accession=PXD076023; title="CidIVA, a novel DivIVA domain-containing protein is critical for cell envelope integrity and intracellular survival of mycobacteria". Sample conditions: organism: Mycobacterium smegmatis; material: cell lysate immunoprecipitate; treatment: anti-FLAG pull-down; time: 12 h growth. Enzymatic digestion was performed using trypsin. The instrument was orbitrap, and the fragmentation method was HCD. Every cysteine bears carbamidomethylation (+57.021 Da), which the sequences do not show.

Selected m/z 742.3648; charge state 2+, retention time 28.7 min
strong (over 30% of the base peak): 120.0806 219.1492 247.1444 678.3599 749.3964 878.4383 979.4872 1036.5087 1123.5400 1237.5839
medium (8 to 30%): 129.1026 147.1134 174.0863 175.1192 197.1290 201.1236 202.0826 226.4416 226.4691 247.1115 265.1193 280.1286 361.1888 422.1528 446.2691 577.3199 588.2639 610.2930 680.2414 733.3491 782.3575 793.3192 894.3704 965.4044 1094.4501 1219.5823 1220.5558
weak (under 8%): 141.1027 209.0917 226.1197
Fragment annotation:
y(1) 175.1192
y(4) 446.2691
y(6) 678.3599
y(7) 749.3964
y(8) 878.4383
y(9) 979.4872
y(10) 1036.5087
y(11) 1123.5400
y(12) 1237.5839
b(2) 247.1444
b(3) 361.1888
y(12)-H2O 1219.5823
y(12)-NH3 1220.5558
y(12)-H2O(2+) 610.2930
a(2) 219.1492
NS-CO internal 174.0863
NS internal 202.0826
imm F 120.0806
Top candidate: FVNSGTEATMSAIR
Confidence: near certain, 99%
Modified residues: none; Molecular formula: C62H102N18O22S; Theoretical neutral mass: 1482.7137 Da